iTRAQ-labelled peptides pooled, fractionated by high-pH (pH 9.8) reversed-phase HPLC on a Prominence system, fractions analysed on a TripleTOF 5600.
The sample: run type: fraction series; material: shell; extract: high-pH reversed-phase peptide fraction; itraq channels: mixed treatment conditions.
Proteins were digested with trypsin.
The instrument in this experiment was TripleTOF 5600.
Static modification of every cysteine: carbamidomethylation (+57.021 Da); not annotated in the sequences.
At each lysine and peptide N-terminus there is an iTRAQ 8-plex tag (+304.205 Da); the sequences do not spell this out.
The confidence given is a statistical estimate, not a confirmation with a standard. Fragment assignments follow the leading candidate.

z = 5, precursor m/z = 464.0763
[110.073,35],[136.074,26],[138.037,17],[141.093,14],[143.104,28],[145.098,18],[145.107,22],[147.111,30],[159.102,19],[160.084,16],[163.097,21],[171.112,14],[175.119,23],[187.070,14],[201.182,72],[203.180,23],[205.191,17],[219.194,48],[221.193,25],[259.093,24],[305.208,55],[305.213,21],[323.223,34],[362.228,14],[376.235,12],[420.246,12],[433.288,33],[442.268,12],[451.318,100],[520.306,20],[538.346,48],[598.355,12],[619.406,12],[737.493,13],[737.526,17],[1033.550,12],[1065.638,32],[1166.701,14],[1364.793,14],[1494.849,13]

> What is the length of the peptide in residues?
Residue count: 13.

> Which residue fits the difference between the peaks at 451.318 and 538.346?
Measured gap 87.028 versus residue mass 87.032: a match to serine (S).

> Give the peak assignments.
451.318	y1
538.346	y2
433.288	b2²⁺
1065.638	b4
1364.793	b7
305.213	tag ion

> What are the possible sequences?
KQAEELGEATISK
Probability correct: 99%
Next best: n/a